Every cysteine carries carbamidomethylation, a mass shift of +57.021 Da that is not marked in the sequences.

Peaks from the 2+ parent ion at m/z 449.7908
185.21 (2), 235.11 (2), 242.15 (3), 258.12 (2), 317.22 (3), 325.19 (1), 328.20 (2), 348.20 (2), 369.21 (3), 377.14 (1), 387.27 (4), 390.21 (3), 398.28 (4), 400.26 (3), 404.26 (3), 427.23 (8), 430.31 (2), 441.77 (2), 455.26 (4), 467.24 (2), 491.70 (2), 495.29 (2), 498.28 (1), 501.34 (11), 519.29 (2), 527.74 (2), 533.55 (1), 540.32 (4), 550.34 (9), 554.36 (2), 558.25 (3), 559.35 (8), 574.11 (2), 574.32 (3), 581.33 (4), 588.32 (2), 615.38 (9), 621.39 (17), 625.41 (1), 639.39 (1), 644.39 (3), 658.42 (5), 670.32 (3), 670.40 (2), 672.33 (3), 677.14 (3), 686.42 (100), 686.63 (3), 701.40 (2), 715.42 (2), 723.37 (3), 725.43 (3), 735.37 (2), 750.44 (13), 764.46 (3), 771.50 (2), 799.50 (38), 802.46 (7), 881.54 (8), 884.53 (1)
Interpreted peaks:
317.22,y3+
430.31,y4+
501.34,y5+
615.38,y6+
686.42,y7+
799.50,y8+
400.26,y8++
639.39,b7+
242.15,internal ALG
Sequence: VLANALGIK
Match confidence: more likely than not, 70%
Lower-ranked matches: VLANALGLK, less likely, 30%
I/L variants: identical fragment masses.
Measured neutral mass: 897.567 Da

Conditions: The sample material stems from Phytophthora nicotianae. Sample details: material: zoospore flagella membrane fraction; time: zoospore stage; medium: V8 liquid medium, then 2% water agar for 7 days, zoospores released in water; extract: membrane-enriched (Mem-PER), SDS-PAGE gel band in-gel tryptic digest. Enzyme used for proteolysis: trypsin. Tandem mass spectra were obtained on timsTOF Pro.